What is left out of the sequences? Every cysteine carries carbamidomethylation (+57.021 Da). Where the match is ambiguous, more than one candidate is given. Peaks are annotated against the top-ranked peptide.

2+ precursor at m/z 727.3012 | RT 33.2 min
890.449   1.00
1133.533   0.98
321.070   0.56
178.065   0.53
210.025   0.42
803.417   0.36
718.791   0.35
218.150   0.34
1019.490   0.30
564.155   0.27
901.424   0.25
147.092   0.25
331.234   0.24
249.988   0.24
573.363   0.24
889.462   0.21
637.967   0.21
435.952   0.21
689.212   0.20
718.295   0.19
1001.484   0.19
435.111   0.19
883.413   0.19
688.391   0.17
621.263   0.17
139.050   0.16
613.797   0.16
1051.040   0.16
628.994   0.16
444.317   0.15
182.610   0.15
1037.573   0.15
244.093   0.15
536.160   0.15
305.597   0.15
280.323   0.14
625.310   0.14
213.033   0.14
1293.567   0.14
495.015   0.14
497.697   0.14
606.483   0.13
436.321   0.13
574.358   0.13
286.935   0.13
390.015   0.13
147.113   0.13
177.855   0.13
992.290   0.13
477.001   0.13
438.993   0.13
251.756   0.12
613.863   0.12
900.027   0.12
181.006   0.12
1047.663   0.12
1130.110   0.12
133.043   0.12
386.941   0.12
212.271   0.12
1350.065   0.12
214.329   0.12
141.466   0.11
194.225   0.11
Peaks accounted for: y1+ at 147.11 | y2+ at 218.15 | y3+ at 331.23 | y4+ at 444.32 | y5+ at 573.36 | y6+ at 688.39 | y7+ at 803.42 | y8+ at 890.45 | y9+ at 1019.49 | y10+ at 1133.53 | y11+ at 1293.57 | b2+ at 321.07 | b3+ at 435.11 | b4+ at 564.16 | y9-H2O+ at 1001.48 | a1+ at 133.04 | a4+ at 536.16 | prec-H2O++ at 718.30 | prec-NH3++ at 718.79 | int NE at 244.09
Ranking:
1. CCNESN[+0.9840]DELLAK - almost certain, 99%
PTMs: deamidation on N6
Precursor mass error: +1.2 ppm
Backbone bonds with an ion: 11 of 11
Protein's organism: Dehalococcoides mccartyi
Precursor neutral mass: 1452.588 Da
Order not fixed by the main ion series: none

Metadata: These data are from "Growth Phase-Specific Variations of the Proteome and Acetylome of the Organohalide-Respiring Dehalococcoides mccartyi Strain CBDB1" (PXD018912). Source organism: Dehalococcoides mccartyi CBDB1. Sample details: strain: CBDB1; material: cells; medium: carbonate-buffered synthetic medium with acetate, hydrogen and 1,2,3-trichlorobenzene. The peptides come from proteins digested with trypsin.